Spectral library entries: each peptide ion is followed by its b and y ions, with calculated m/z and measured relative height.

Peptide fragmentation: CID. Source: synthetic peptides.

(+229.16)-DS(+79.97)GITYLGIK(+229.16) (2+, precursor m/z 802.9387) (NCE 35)
345.197 45 b1
376.276 63 y1
489.360 18 y2
512.195 22 b2
518.834 3 y7++
546.381 64 y3
547.345 12 y8++
569.217 6 b3
630.844 3 y9++
659.465 45 y4
682.301 40 b4
783.349 5 b5
822.529 37 y5
923.576 72 y6
946.412 4 b6
1036.660 10 y7
1059.496 27 b7
1093.682 100 y8
1116.518 12 b8
1229.602 25 b9
1260.680 24 y9

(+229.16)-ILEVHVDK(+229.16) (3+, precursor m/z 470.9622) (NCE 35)
343.254 2 b1
364.219 34 y4++
376.276 29 y1
411.258 80 b5++
413.753 100 y5++
456.338 4 b2
460.792 68 b6++
491.303 74 y2
518.305 15 b7++
534.816 1 y7++
585.381 68 b3
590.371 69 y3
684.449 50 b4
727.430 2 y4
821.508 2 b5

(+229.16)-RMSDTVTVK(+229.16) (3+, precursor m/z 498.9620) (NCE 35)
288.700 3 y3++
302.676 2 b3++
360.189 100 b4++
376.276 24 y1
388.758 1 y5++
410.713 11 b5++
446.271 6 y6++
460.247 12 b6++
475.344 16 y2
510.771 8 b7++
517.312 1 b2
560.305 4 b8++
576.392 25 y3
675.460 4 y4
719.371 1 b4
776.508 34 y5
820.418 2 b5
919.487 3 b6

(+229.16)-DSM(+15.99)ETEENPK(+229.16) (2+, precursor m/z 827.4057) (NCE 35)
345.197 87 b1
376.276 21 y1
432.229 9 b2
473.328 100 y2
538.277 5 y7++
579.265 3 b3
587.371 43 y3
708.307 31 b4
716.414 43 y4
809.355 60 b5
845.457 14 y5
938.397 22 b6
946.504 30 y6
1067.440 34 b7
1075.547 11 y7
1181.483 51 b8
1222.582 3 y8
1278.536 2 b9
1309.614 78 y9

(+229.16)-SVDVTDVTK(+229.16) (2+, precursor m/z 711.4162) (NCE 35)
317.202 11 b1
376.276 16 y1
416.271 10 b2
477.323 22 y2
531.298 100 b3
576.392 85 y3
630.366 20 b4
691.419 15 y4
731.414 7 b5
792.466 29 y5
846.441 86 b6
891.535 76 y6
945.509 16 b7
1006.562 23 y7
1046.557 8 b8
1105.630 13 y8

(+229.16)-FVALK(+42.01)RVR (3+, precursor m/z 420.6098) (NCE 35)
175.119 30 y1
215.648 1 y3++
274.187 14 y2
300.701 3 y4++
357.243 5 y5++
377.239 13 b1
392.761 6 y6++
430.288 2 y3
442.295 12 y7++
476.307 38 b2
493.821 100 b6++
543.355 47 b7++
547.344 71 b3
600.394 5 y4
660.428 12 b4
830.534 3 b5

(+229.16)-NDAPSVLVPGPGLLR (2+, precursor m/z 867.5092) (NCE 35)
344.213 13 b1
458.309 5 y4
459.240 100 b2
530.277 35 b3
555.361 3 y5
612.383 3 y6
627.330 3 b4
695.906 2 y14++
709.436 80 y7
714.362 10 b5
808.504 19 y8
813.430 21 b6
921.588 20 y9
926.514 45 b7
1020.656 6 y10
1025.583 67 b8
1107.688 6 y11
1179.657 3 b10
1204.741 82 y12
1275.778 78 y13
1276.710 38 b11
1390.805 9 y14
1559.899 4 b14

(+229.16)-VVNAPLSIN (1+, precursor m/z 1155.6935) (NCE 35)
329.239 4 b1
428.307 15 b2
542.350 39 b3
543.314 13 y5
613.387 82 b4
614.351 6 y6
710.440 6 b5
728.394 1 y7
823.524 33 b6
827.462 2 y8
910.556 66 b7
1023.640 100 b8

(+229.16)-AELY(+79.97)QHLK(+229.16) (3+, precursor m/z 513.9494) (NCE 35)
301.207 4 b1
313.713 36 y3++
376.276 100 y1
377.742 2 y4++
430.250 19 b2
489.360 95 y2
499.257 15 y5++
526.244 53 b6++
543.334 29 b3
555.799 17 y6++
582.786 24 b7++
620.320 1 y7++
626.419 27 y3
754.477 2 y4
786.364 18 b4
914.422 41 b5
1051.481 3 b6

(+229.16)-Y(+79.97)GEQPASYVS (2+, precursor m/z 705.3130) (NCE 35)
368.182 6 y3
455.214 6 y4
623.304 65 y6
787.323 100 b4
955.412 29 b6
1042.444 24 b7
1205.508 29 b8

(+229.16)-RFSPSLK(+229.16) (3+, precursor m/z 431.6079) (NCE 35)
188.642 3 y1++
193.639 14 b1++
245.184 8 y2++
267.173 9 b2++
288.700 17 y3++
310.690 35 b3++
337.226 37 y4++
359.216 8 b4++
376.276 100 y1
380.742 15 y5++
386.271 10 b1
402.732 31 b5++
454.276 3 y6++
459.274 17 b6++
489.360 61 y2
533.340 9 b2
576.392 40 y3
620.372 5 b3
673.445 32 y4
760.477 7 y5
804.457 2 b5
907.545 2 y6
917.541 2 b6

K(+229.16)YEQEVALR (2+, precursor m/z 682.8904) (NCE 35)
288.203 5 y2
359.240 8 y3
389.718 2 b4++
422.730 2 y7++
454.240 20 b5++
458.309 100 y4
503.774 17 b6++
504.261 4 y8++
521.328 40 b2
539.293 28 b7++
587.351 12 y5
595.835 14 b8++
650.371 99 b3
715.410 61 y6
778.430 22 b4
844.452 17 y7
907.472 100 b5
1006.541 51 b6
1007.516 27 y8
1077.578 46 b7
1190.662 68 b8